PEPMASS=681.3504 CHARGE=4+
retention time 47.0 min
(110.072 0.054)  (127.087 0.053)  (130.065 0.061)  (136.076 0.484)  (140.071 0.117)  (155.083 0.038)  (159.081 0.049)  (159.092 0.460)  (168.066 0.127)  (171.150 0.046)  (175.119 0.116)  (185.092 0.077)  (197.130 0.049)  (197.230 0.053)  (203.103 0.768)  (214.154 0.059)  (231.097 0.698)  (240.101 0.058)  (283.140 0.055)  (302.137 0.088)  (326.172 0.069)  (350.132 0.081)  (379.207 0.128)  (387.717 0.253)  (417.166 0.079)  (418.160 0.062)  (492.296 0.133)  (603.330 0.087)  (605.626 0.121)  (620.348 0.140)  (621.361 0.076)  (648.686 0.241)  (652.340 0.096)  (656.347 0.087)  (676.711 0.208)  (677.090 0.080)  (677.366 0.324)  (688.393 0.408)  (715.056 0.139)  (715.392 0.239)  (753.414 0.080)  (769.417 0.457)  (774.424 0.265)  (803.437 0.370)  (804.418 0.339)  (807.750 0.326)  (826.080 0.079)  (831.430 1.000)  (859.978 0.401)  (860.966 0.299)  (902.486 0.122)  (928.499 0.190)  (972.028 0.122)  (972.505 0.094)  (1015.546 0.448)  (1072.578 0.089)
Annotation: {"Imm-H": 110.072, "int GP-CO": 127.087, "Imm-Y": 136.076, "int GP": 155.083, "y(1)": 175.119, "a(2)": 203.103, "b(2)": 231.097, "b(3)": 302.137, "b(4)": 417.166, "prec-NH3^4+": 677.090, "y(18)^3+": 677.366, "y(12)^2+": 688.393, "y(19)^3+": 715.056, "y(19)^3+ iso1": 715.392, "y(20)^3+": 769.417, "y(14)^2+": 803.437, "y(21)^3+": 807.750, "y(22)^3+": 831.430, "y(15)^2+": 859.978, "y(16)^2+": 928.499, "y(17)^2+": 972.028, "y(18)^2+": 1015.546}
Peptide call: TEADYLSSHLTEGPHRVVAHLYAR
Confidence: 0.90
Modifications: none | Formula: C120H184N36O37 | Calculated monoisotopic mass: 2721.3623 Da | Precursor error: +3.7 ppm | Order not fixed by the main ion series: T1-E2, T11-E12, G13-A23

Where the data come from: Sample from Homo sapiens. Precursor fragmentation: HCD.